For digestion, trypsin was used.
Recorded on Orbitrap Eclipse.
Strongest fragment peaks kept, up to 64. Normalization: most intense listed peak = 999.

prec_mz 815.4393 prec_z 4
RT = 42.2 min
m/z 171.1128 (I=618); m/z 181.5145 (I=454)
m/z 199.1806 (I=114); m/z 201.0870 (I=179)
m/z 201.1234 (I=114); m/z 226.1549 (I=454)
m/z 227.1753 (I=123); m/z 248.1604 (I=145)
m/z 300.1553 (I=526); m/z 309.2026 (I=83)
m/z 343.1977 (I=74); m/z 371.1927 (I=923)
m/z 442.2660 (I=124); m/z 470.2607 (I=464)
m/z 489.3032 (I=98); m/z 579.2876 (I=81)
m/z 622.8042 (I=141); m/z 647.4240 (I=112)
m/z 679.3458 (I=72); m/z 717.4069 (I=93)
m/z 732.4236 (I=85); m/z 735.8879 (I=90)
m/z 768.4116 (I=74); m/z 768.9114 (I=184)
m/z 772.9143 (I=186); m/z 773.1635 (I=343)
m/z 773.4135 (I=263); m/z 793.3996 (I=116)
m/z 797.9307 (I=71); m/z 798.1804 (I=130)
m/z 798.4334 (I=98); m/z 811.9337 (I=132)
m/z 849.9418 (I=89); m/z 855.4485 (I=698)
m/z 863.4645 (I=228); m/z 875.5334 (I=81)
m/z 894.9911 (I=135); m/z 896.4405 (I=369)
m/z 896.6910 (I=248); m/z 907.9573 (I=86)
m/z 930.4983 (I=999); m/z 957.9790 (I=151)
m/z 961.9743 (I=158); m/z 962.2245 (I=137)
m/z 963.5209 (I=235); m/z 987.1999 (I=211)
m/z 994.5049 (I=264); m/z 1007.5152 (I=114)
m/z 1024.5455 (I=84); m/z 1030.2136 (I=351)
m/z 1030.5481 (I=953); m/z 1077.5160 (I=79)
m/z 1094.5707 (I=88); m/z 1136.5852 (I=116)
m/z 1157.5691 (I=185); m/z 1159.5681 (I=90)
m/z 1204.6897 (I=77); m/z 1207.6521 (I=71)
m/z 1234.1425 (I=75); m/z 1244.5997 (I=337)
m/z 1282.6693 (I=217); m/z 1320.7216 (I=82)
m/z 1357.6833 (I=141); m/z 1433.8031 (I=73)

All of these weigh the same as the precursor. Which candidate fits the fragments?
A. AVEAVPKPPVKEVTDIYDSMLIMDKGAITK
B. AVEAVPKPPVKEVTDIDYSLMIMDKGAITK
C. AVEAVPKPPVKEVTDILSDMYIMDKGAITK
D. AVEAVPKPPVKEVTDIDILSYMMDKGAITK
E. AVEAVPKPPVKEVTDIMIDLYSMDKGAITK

Option D. Matched b and y ions stand at 20 for A, 22 for B, 20 for C, 29 for D and 20 for E.

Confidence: secure
Ions assigned:
b2 171.1128
internal IL-CO 199.1806
internal EA 201.0870
internal VT 201.1234
internal PK 226.1549
internal IL 227.1753
y2 248.1604
b3 300.1553
y6^2+ 309.2026
a4 343.1977
b4 371.1927
a5 442.2660
b5 470.2607
y5 489.3032
y10^2+ 579.2876
y11^2+ 622.8042
internal PKPPVK 647.4240
y12^2+ 679.3458
y7 732.4236
y13^2+ 735.8879
y28^4+ 772.9143
y28^4+ 13C 773.1635
y28^4+ 13C2 773.4135
y14^2+ 793.3996
y15^2+ 849.9418
y23^3+ 855.4485
y8 863.4645
b17^2+ 894.9911
y25^3+ 930.4983
y17^2+ 957.9790
y26^3+ 963.5209
y27^3+ 987.1999
y9 994.5049
y18^2+ 1007.5152
y28^3+ 1030.2136
y28^3+ 13C 1030.5481
y10 1157.5691
y22^2+ 1234.1425
y11 1244.5997
y23^2+ 1282.6693
y12 1357.6833